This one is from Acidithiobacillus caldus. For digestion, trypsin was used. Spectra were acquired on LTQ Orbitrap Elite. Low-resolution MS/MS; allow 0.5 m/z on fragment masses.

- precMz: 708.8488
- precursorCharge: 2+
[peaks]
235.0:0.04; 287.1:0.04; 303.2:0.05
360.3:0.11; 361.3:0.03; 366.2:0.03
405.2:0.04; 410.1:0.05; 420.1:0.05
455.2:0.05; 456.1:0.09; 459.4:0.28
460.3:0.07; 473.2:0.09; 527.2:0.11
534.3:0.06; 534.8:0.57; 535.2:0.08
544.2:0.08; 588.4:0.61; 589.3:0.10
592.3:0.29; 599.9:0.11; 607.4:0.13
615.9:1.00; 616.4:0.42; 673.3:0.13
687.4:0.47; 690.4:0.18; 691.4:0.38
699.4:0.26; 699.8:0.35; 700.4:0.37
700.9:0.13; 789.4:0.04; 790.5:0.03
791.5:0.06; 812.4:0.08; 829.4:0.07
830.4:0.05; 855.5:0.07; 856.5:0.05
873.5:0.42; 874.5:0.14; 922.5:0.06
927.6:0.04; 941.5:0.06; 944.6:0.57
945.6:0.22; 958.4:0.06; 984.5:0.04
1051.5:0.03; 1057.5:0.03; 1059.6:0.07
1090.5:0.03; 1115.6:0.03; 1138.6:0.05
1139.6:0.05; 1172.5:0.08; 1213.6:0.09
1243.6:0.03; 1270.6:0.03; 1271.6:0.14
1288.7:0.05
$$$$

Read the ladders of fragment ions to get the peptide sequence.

The precursor is at m/z 708.8488, its charge is 2+, and its neutral mass is 1415.683 Da.

y series read C-terminus first; origin at water plus a proton (19.018):
y? 360.3: +341.3 = an unresolved gap
y? 459.4: +99.1 = V
y? 588.4: +129.0 = E
y? 687.4: +99.0 = V
y? 873.5: +186.1 = W
y? 944.6: +71.1 = A
y? 1059.6: +115.0 = D
Going from the last y ion to the whole peptide (MH+): 357.1 = an unresolved gap

With a proton (1.007) as the starting point, the b ladder from the N-terminus reads:
b? 473.2: +472.2 = an unresolved gap
b? 544.2: +71.0 = A
b? 829.4: +285.2 = a gap that may be E + R, or V + W (this step gives no order)
b? 958.4: +129.0 = E
b? 1057.5: +99.1 = V
b? 1213.6: +156.1 = R
b? 1270.6: +57.0 = G
What remains between the final b ion and the whole peptide (MH+, less water)? 128.1 = K/Q

Partial sequence: (357.1 Da)DAWVEVRG(K/Q).

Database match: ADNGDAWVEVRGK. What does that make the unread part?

- ADNG: calculated 357.128, observed 357.1
Calculated mass 1415.679 Da; observed 1415.683 Da.

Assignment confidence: firm
Ions assigned: 360.3 = y3, 459.4 = y4, 588.4 = y5, 687.4 = y6, 873.5 = y7, 944.6 = y8, 1059.6 = y9, 615.9 = y11++, 673.3 = y12++, 473.2 = b5, 544.2 = b6, 829.4 = b8, 958.4 = b9, 1057.5 = b10, 1213.6 = b11, 1270.6 = b12, 855.5 = y7-H2O, 927.6 = y8-NH3, 455.2 = b5-H2O, 456.1 = b5-NH3, 527.2 = b6-NH3, 812.4 = b8-NH3, 941.5 = b9-NH3, 699.8 = precursor-H2O++, 361.3 = y3 iso1, 460.3 = y4 iso1, 589.3 = y5 iso1, 830.4 = b8 iso1, 874.5 = y7 iso1, 945.6 = y8 iso1